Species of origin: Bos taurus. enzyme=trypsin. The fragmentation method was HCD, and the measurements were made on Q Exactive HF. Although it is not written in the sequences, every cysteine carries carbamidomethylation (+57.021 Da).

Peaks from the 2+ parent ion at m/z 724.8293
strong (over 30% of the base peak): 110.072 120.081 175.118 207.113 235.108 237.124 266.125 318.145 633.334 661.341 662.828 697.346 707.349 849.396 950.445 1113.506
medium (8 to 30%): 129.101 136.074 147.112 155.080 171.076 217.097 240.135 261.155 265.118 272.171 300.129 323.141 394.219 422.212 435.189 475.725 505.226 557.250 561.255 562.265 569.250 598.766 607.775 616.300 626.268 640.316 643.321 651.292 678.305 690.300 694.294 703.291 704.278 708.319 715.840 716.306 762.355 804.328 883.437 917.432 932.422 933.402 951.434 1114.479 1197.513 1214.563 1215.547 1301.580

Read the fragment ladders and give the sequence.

From precursor m/z 724.8293 and charge 2+, the neutral mass comes to 1447.644 Da.

y-ion series, C-terminus onward, starting at 19.018 (water plus a proton):
y1 147.112: +128.094 = K
y2 261.155: +114.043 = N
y4 505.226: +244.071 = a gap that may be D + E, or M(+15.99) + P (this step gives no order)
y6 762.355: +257.129 = a gap that may be A + W, or E + K, or R + T (this step gives no order)
y7 849.396: +87.041 = S
y8 950.445: +101.049 = T
y9 1113.506: +163.061 = Y
y10 1214.563: +101.057 = T
y11 1301.580: +87.017 = S
Between the last y ion and the whole peptide (MH+): 147.07 = F

Result: FSTYTS(257.129 Da)(244.071 Da)NK, incomplete where a mass is shown.

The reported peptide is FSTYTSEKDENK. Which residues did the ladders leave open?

257.129: EK, 257.138 by calculation
244.071: DE, 244.070 by calculation
The whole peptide comes to 1447.647 Da, against 1447.644 measured.

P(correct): 99%
Fragment ions:
- 950.445: y8
- 207.113: a2
- 849.396: y7
- 318.145: b3-H2O
- 120.081: imm F
- 1113.506: y9
- 237.124: int TY-CO
- 235.108: b2
- 1214.563: y10
- 505.226: y4
- 129.101: y1-H2O
- 217.097: b2-H2O
- 557.250: y9^2
- 716.306: p-NH3^2
- 261.155: y2
- 265.118: int TY
- 607.775: y10^2
- 136.074: imm Y
- 651.292: y11^2
- 147.112: y1
- 932.422: y8-H2O
- 598.766: y10-H2O^2
- 762.355: y6
- 475.725: y8^2
- 1301.580: y11
- 933.402: y8-NH3
- 616.300: y5-NH3
- 1197.513: y10-NH3